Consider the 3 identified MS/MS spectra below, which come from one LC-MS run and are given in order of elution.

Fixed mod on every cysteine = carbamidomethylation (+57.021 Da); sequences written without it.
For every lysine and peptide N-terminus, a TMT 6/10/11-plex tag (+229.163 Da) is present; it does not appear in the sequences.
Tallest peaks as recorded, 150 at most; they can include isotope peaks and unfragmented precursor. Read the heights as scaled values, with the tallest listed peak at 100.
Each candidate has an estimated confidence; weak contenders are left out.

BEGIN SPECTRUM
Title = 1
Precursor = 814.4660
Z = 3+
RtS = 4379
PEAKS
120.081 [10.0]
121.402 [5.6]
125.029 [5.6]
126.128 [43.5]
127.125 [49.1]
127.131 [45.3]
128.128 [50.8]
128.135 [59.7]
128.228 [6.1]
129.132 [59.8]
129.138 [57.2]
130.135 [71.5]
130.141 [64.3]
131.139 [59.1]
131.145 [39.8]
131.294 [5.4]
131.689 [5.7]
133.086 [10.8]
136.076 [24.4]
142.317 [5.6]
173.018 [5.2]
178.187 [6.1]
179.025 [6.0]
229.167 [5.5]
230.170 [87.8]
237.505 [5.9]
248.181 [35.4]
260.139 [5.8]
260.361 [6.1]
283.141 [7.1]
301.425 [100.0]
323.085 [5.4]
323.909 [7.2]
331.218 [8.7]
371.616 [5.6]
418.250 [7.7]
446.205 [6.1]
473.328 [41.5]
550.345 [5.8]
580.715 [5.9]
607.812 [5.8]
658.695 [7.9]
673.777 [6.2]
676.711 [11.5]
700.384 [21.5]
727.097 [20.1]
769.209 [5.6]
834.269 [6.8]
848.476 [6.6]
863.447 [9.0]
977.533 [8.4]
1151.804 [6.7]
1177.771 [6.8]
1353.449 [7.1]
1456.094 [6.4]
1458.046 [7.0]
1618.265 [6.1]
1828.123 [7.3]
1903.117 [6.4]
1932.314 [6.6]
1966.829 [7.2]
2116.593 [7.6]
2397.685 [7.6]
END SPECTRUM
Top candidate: TSPGQYIQCFTVKPK
Probability correct: 90%
Lower-ranked matches: none
Mods: only the fixed ones; Taxon: Mus musculus; Order taken from the database: P3-Q5, I7-C9, F10-K13, P14-K15
Peak assignments: {"473.328": "y2", "1177.771": "y6", "331.218": "b1", "418.250": "b2", "700.384": "b5", "863.447": "b6", "283.141": "internal-PGQ", "446.205": "internal-PGQY", "120.081": "immonium F", "136.076": "immonium Y", "230.170": "tag ion", "126.128": "reporter ion", "127.125": "reporter ion", "127.131": "reporter ion", "128.128": "reporter ion", "128.135": "reporter ion", "129.132": "reporter ion", "129.138": "reporter ion", "130.135": "reporter ion", "130.141": "reporter ion", "131.139": "reporter ion", "131.145": "reporter ion"}

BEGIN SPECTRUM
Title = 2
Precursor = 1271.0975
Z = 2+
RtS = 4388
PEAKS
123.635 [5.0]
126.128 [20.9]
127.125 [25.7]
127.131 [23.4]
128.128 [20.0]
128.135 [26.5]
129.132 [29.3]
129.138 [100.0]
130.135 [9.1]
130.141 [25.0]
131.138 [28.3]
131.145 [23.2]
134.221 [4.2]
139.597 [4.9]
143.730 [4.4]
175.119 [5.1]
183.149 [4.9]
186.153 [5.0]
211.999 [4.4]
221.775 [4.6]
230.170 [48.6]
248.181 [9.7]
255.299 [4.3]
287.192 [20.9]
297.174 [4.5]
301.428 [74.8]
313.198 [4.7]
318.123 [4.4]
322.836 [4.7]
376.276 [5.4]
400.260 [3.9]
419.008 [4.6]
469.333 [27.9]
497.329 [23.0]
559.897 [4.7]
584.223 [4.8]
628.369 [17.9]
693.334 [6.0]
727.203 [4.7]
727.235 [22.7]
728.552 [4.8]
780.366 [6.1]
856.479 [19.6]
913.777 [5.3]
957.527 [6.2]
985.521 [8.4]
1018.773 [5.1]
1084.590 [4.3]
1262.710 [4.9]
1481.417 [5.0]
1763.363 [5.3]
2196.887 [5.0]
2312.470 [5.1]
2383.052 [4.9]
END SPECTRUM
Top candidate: GPIMLDEVECTGTESSLASCR
Probability correct: 90%
Lower-ranked matches: none
Mods: only the fixed ones; Taxon: Mus musculus; Order taken from the database: P2-I3, L5-D6, E9-E14, S16-C20
Peak assignments: {"175.119": "y1", "693.334": "y6", "780.366": "y7", "287.192": "b1", "497.329": "b3", "628.369": "b4", "856.479": "b6", "985.521": "b7", "1084.590": "b8", "318.123": "y2-NH3", "469.333": "a3", "957.527": "a7", "230.170": "tag ion", "126.128": "reporter ion", "127.125": "reporter ion", "127.131": "reporter ion", "128.128": "reporter ion", "128.135": "reporter ion", "129.132": "reporter ion", "129.138": "reporter ion", "130.135": "reporter ion", "130.141": "reporter ion", "131.138": "reporter ion", "131.145": "reporter ion"}

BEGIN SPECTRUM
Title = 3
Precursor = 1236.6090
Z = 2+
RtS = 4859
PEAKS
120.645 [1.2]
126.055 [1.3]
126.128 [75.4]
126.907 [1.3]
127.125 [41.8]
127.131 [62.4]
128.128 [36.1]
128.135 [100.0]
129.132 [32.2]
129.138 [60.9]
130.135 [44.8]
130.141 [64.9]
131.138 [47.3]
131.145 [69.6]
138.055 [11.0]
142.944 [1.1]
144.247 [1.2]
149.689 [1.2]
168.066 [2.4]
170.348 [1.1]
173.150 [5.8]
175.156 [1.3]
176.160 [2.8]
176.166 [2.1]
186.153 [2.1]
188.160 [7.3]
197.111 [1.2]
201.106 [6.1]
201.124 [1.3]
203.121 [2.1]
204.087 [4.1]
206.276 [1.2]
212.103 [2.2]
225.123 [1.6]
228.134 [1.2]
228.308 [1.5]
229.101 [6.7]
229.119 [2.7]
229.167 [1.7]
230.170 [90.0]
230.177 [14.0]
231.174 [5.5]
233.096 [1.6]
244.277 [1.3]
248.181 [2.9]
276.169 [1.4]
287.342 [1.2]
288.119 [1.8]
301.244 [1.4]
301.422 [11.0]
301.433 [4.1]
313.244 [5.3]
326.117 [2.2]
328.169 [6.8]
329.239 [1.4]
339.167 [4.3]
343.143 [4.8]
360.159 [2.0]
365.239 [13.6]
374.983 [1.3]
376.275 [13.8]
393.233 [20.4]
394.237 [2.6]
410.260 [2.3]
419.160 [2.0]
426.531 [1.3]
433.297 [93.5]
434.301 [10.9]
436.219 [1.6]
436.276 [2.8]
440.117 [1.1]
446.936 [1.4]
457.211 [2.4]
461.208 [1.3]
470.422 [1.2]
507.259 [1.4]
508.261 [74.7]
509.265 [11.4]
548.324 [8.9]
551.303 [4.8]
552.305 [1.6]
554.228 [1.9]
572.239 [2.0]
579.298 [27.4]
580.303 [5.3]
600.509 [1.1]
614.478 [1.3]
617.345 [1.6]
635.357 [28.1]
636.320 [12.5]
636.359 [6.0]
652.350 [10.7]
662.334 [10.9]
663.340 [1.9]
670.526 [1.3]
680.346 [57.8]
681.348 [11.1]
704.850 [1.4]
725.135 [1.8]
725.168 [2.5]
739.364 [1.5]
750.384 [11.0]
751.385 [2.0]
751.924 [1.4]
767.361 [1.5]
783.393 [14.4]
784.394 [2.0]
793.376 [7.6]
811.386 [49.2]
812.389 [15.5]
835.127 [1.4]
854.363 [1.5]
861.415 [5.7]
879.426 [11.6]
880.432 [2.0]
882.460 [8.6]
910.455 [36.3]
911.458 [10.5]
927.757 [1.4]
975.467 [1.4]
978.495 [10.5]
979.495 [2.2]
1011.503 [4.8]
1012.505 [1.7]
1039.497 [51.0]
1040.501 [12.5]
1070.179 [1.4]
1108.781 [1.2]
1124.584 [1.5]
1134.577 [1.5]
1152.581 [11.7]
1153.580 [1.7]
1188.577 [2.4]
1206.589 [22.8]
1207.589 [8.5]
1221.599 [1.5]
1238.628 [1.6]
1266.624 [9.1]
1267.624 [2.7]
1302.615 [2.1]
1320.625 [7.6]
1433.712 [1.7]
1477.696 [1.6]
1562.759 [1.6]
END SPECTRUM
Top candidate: YDATMVEINPMVEDSDGK
Probability correct: 99%
Lower-ranked matches: none
Mods: only the fixed ones; Taxon: Mus musculus; Order taken from the database: P10-M11
Peak assignments: {"376.275": "y1", "433.297": "y2", "548.324": "y3", "635.357": "y4", "750.384": "y5", "879.426": "y6", "978.495": "y7", "1206.589": "y9", "1320.625": "y10", "1433.712": "y11", "1562.759": "y12", "393.233": "b1", "508.261": "b2", "579.298": "b3", "680.346": "b4", "811.386": "b5", "910.455": "b6", "1039.497": "b7", "1152.581": "b8", "1266.624": "b9", "617.345": "y4-H2O", "861.415": "y6-H2O", "1188.577": "y9-H2O", "1302.615": "y10-H2O", "662.334": "b4-H2O", "793.376": "b5-H2O", "1134.577": "b8-H2O", "1477.696": "b11-NH3", "365.239": "a1", "551.303": "a3", "652.350": "a4", "783.393": "a5", "882.460": "a6", "1011.503": "a7", "1124.584": "a8", "1238.628": "a9", "201.106": "internal-PM-CO", "201.124": "internal-VE-CO", "212.103": "internal-NP", "228.134": "internal-IN", "229.101": "internal-PM", "229.119": "internal-VE", "233.096": "internal-TM", "288.119": "internal-DAT", "328.169": "internal-PMV", "343.143": "internal-NPM", "360.159": "internal-MVE", "419.160": "internal-DATM", "457.211": "internal-PMVE", "461.208": "internal-TMVE", "572.239": "internal-PMVED", "230.170": "tag ion", "126.128": "reporter ion", "127.125": "reporter ion", "127.131": "reporter ion", "128.128": "reporter ion", "128.135": "reporter ion", "129.132": "reporter ion", "129.138": "reporter ion", "130.135": "reporter ion", "130.141": "reporter ion", "131.138": "reporter ion", "131.145": "reporter ion", "231.174": "tag ion iso1", "394.237": "b1 iso1", "434.301": "y2 iso1", "509.265": "b2 iso1", "552.305": "a3 iso1", "580.303": "b3 iso1", "636.359": "y4 iso1", "663.340": "b4-H2O iso1", "681.348": "b4 iso1", "751.385": "y5 iso1", "784.394": "a5 iso1", "812.389": "b5 iso1", "880.432": "y6 iso1", "911.458": "b6 iso1", "979.495": "y7 iso1", "1012.505": "a7 iso1", "1040.501": "b7 iso1", "1153.580": "b8 iso1", "1207.589": "y9 iso1", "1267.624": "b9 iso1"}

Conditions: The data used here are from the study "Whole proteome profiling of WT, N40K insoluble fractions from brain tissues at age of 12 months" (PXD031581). Biological source: Mus musculus. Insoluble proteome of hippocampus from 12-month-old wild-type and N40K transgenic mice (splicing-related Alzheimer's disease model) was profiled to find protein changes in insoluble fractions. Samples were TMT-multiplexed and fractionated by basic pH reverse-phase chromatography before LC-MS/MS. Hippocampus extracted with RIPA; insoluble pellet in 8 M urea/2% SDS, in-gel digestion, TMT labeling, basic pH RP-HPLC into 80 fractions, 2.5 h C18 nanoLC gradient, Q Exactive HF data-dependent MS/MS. Experimental condition: run type: fraction series; material: hippocampus; time: 12 months of age; extract: RIPA-insoluble fraction (8 M urea, 2% SDS); tmt mix: wild type and N40K transgenic; fraction: 32. Proteins were digested with trypsin. Recorded with HCD fragmentation (instrument: Q Exactive HF).